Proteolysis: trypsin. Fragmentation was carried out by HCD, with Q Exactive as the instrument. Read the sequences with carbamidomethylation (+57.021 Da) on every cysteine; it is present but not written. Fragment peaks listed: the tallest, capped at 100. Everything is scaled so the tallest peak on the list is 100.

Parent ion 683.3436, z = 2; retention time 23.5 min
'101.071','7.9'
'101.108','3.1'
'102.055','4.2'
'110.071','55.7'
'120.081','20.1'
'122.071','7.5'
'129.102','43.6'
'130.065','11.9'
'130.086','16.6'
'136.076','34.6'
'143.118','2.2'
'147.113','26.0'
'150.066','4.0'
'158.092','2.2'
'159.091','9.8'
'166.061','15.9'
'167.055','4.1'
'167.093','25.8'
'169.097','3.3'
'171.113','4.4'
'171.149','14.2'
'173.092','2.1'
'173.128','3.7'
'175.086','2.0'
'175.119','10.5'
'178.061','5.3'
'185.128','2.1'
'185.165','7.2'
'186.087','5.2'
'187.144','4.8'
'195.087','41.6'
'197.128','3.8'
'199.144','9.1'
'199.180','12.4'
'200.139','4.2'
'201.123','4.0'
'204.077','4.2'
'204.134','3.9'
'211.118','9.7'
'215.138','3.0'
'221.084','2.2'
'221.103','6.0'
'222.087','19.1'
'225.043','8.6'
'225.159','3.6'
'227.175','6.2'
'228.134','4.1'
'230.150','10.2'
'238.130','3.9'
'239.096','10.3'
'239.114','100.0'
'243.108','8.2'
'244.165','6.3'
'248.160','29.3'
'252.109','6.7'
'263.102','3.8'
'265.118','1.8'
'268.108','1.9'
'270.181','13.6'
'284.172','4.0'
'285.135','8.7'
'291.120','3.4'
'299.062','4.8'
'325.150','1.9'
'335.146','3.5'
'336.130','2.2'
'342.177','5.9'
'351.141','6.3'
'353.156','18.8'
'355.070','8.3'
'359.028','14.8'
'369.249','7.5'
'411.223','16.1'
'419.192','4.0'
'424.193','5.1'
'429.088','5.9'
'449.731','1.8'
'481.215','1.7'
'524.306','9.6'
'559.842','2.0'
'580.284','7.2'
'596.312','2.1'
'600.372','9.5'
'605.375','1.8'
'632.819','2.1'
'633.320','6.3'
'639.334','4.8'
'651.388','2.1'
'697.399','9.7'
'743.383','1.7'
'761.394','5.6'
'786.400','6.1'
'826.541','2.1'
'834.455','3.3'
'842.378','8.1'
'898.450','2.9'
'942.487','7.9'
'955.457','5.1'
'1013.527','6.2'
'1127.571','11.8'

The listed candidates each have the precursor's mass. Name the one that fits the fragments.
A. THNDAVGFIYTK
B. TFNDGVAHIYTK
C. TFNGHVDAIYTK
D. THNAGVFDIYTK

D (THNAGVFDIYTK).

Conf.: very strong, 99%
Peak annotations: b2 (239.114); imm(H) (110.071); y1-H2O (129.102); imm(Y) (136.076); y2 (248.160); y1 (147.113); imm(F) (120.081); b3 (353.156); y1-NH3 (130.086); y3 (411.223); y10 (1127.571); y2-H2O (230.150); a2 (211.118); y4 (524.306); int(NAG) (243.108); b8 (842.378); y8 (942.487); b6 (580.284); int(HN) (252.109); y9 (1013.527); y6 (786.400); b2-H2O (221.103); int(NAGV) (342.177); int(NA) (186.087); b9 (955.457); b4 (424.193); y5 (639.334); int(AGV) (228.134); int(GVFD) (419.192); int(FD) (263.102); b3-H2O (335.146); imm(K) (101.108); int(NA-CO) (158.092); b3-NH3 (336.130); y11²⁺ (632.819); int(YT) (265.118); b5 (481.215)